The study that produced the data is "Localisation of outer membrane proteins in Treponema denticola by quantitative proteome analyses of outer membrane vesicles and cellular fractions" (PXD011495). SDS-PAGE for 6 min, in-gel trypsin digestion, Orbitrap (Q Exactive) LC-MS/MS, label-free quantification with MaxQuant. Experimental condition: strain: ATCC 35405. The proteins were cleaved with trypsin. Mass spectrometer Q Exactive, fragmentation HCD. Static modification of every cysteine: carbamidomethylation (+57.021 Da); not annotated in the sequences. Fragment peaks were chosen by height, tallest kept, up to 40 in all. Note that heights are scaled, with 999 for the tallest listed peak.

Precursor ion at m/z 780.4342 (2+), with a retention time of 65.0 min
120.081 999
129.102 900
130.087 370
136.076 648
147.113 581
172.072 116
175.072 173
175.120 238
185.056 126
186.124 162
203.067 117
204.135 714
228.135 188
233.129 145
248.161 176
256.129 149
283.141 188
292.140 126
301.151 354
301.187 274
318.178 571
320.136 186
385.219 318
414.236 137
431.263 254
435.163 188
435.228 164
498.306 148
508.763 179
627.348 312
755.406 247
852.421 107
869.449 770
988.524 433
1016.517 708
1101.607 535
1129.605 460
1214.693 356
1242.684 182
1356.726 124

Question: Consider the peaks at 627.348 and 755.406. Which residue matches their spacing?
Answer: The spacing of 128.058 matches glutamine (Q), whose residue mass is 128.059.

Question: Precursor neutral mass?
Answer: It comes to 1558.854 Da, via (m/z − 1.00728) × 2.

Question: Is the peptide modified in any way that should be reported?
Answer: Negative.

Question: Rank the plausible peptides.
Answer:
1. RIDLEQNFIINGK (0.99)

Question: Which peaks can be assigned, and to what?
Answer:
ion	m/z
y1	147.113
y2	204.135
y3	318.178
y4	431.263
b3	385.219
b4	498.306
b5	627.348
b6	755.406
b7	869.449
b7++	435.228
b8	1016.517
b8++	508.763
b9	1129.605
b10	1242.684
b11	1356.726
y1-H2O	129.102
y1-NH3	130.087
y2-H2O	186.124
y3-NH3	301.151
y4-NH3	414.236
b7-NH3	852.421
a8	988.524
a9	1101.607
a10	1214.693
NG internal	172.072
IN internal	228.135
imm(F)	120.081

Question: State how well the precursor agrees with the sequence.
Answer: Theory gives m/z 780.4306; the error is then +4.6 ppm.

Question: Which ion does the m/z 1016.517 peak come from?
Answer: m/z 1016.517 is assigned as b8, that is, the first 8 residues (RIDLEQNF), charge 1+.